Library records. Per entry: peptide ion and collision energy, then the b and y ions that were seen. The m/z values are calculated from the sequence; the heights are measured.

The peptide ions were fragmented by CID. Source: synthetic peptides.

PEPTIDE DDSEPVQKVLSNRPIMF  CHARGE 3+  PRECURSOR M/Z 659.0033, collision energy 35
231.061 1 b2
297.127 5 y2
447.136 3 b4
450.209 2 b8(2+)
489.265 2 y8(2+)
499.743 5 b9(2+)
507.264 11 y4
556.285 7 b10(2+)
599.801 5 b11(2+)
602.847 8 y10(2+)
643.257 2 b6
734.873 37 b13(2+)
764.937 31 y13(2+)
771.316 2 b7
777.408 5 y6
783.400 2 b14(2+)
829.458 5 y14(2+)
839.942 48 b15(2+)
864.440 18 y7
872.974 17 y15(2+)
899.411 3 b8
905.462 100 b16(2+)
977.524 6 y8
998.479 4 b9

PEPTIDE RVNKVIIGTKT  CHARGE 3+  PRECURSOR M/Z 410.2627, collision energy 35
120.066 4 y1
185.614 27 b3(2+)
248.160 10 y2
249.661 3 b4(2+)
256.177 4 b2
260.160 3 y5(2+)
299.195 90 b5(2+)
316.703 13 y6(2+)
349.208 4 y3
355.737 86 b6(2+)
366.237 23 y7(2+)
370.220 20 b3
412.279 1 b7(2+)
440.790 3 b8(2+)
491.314 7 b9(2+)
498.315 80 b4
519.314 100 y5
555.361 97 b10(2+)
597.383 37 b5
632.398 64 y6
710.467 9 b6
731.466 6 y7
823.551 4 b7
880.573 1 b8

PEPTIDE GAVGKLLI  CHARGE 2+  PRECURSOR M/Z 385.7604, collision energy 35
129.066 9 b2
132.102 21 y1
228.134 24 b3
245.186 5 y2
272.197 2 y5(2+)
285.156 5 b4
320.213 7 b7(2+)
321.731 100 y6(2+)
357.250 4 y7(2+)
358.270 5 y3
413.251 2 b5
486.365 5 y4
526.335 5 b6
543.386 74 y5
639.419 75 b7
642.455 48 y6

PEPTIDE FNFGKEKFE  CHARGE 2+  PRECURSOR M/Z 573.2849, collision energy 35
262.119 47 b2
295.129 27 y2
340.684 13 y5(2+)
369.195 23 y6(2+)
409.187 17 b3
423.224 10 y3
426.224 13 b7(2+)
442.729 43 y7(2+)
466.208 53 b4
499.758 100 b8(2+)
552.266 20 y4
594.303 7 b5
680.361 7 y5
723.346 7 b6
737.383 53 y6
851.441 33 b7
884.451 67 y7
998.509 13 b8

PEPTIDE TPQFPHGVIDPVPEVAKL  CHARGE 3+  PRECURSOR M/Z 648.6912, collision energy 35
199.108 2 b2
260.197 3 y2
327.166 1 b3
328.703 21 y6(2+)
331.234 3 y3
354.677 4 b6(2+)
383.188 13 b7(2+)
426.763 13 y8(2+)
430.302 5 y4
432.722 26 b8(2+)
474.235 3 b4
484.277 4 y9(2+)
489.264 16 b9(2+)
540.819 2 y10(2+)
546.777 100 b10(2+)
559.345 1 y5
571.287 2 b5
595.304 7 b11(2+)
618.864 6 y12(2+)
656.398 50 y6
687.393 5 y13(2+)
708.346 5 b6
735.919 6 y14(2+)
755.466 3 y7
757.886 6 b14(2+)
765.368 2 b7
807.420 7 b15(2+)
809.454 9 y15(2+)
842.938 17 b16(2+)
852.519 59 y8
864.436 17 b8
873.483 12 y16(2+)
906.986 3 b17(2+)
922.009 4 y17(2+)
967.546 22 y9
977.520 7 b9
1080.630 10 y10
1092.547 15 b10
1288.668 10 b12

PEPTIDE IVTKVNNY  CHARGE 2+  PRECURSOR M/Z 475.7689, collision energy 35
182.081 50 y1
296.124 25 y2
314.207 33 b3
385.232 25 b7(2+)
410.167 17 y3
442.302 8 b4
509.235 17 y4
541.371 17 b5
637.330 83 y5
655.414 33 b6
769.457 100 b7

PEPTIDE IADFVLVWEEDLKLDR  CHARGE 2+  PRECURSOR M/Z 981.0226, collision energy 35
300.155 1 b3
403.230 4 y3
447.224 2 b4
531.325 5 y4
546.292 12 b5
602.304 1 y9(2+)
644.409 15 y5
651.838 2 y10(2+)
659.376 9 b6
708.380 5 y11(2+)
758.445 13 b7
759.436 10 y6
831.448 12 y13(2+)
836.453 2 b14(2+)
888.479 23 y7
924.481 5 y15(2+)
944.524 6 b8
1017.521 28 y8
1073.567 3 b9
1202.609 2 b10
1203.600 100 y9
1302.669 43 y10
1317.636 4 b11
1415.753 32 y11
1430.720 3 b12
1514.821 5 y12
1671.899 2 b14
1786.926 6 b15

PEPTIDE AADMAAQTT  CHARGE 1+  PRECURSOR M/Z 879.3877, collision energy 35
349.172 4 y3
389.149 3 b4
420.209 4 y4
460.186 17 b5
491.246 3 y5
531.223 32 b6
622.286 2 y6
659.282 72 b7
737.313 3 y7
760.329 100 b8
808.351 3 y8

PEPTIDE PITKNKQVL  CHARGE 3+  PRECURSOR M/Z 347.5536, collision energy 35
132.102 41 y1
211.144 21 b2
220.647 4 b4(2+)
231.170 7 y2
301.187 2 y5(2+)
312.192 7 b3
341.716 59 b6(2+)
365.235 4 y6(2+)
405.745 14 b7(2+)
415.758 82 y7(2+)
440.287 5 b4
455.279 100 b8(2+)
472.300 75 y8(2+)
487.324 4 y4
601.367 4 y5
682.425 4 b6

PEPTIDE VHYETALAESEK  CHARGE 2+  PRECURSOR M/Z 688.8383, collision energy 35
237.135 28 b2
276.155 1 y2
363.187 7 y3
374.198 1 y7(2+)
400.198 16 b3
443.227 2 b8(2+)
489.243 1 y9(2+)
492.230 5 y4
529.241 8 b4
563.267 11 y5
615.786 1 b11(2+)
630.288 7 b5
639.304 50 y11(2+)
676.351 8 y6
701.325 5 b6
747.388 9 y7
814.409 9 b7
848.436 14 y8
885.446 7 b8
977.479 24 y9
1014.489 9 b9
1101.521 2 b10
1140.542 100 y10
1230.564 4 b11

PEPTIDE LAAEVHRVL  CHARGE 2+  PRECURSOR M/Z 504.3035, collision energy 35
185.128 14 b2
231.170 5 y2
256.166 9 b3
262.669 2 y4(2+)
312.203 13 y5(2+)
376.724 8 y6(2+)
385.208 16 b4
387.271 38 y3
389.222 59 b7(2+)
412.243 100 y7(2+)
438.756 98 b8(2+)
447.761 61 y8(2+)
484.277 13 b5
524.330 75 y4
621.336 21 b6
623.399 45 y5
752.441 20 y6
777.437 13 b7
823.478 25 y7
876.505 2 b8
894.516 4 y8